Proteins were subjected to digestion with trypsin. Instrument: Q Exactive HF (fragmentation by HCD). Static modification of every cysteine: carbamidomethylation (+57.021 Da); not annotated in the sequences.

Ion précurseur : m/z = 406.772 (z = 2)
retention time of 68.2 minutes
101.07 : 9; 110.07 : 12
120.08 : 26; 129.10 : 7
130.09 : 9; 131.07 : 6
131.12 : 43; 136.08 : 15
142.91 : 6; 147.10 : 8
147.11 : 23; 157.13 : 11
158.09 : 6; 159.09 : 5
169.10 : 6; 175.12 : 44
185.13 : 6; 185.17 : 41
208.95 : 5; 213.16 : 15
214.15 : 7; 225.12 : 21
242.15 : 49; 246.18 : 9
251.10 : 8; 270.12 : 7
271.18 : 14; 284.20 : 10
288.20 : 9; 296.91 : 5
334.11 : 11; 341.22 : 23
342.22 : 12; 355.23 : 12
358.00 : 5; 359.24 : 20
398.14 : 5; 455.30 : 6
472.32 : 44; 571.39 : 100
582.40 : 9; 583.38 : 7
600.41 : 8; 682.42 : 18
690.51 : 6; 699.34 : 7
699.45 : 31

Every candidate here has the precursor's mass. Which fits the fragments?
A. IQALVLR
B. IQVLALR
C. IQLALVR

B, i.e. IQVLALR. Compare the matched b and y ions: 5 for A, 8 for B and 5 for C.

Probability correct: 0.99
Ions assigned:
175.12	y1
288.20	y2
359.24	y3
472.32	y4
571.39	y5
699.45	y6
242.15	b2
341.22	b3
158.09	y1-NH3
271.18	y2-NH3
342.22	y3-NH3
455.30	y4-NH3
682.42	y6-NH3
225.12	b2-NH3
214.15	a2
157.13	LA-CO internal
185.13	LA internal
185.17	VL-CO internal
213.16	VL internal
284.20	VLA internal
101.07	imm Q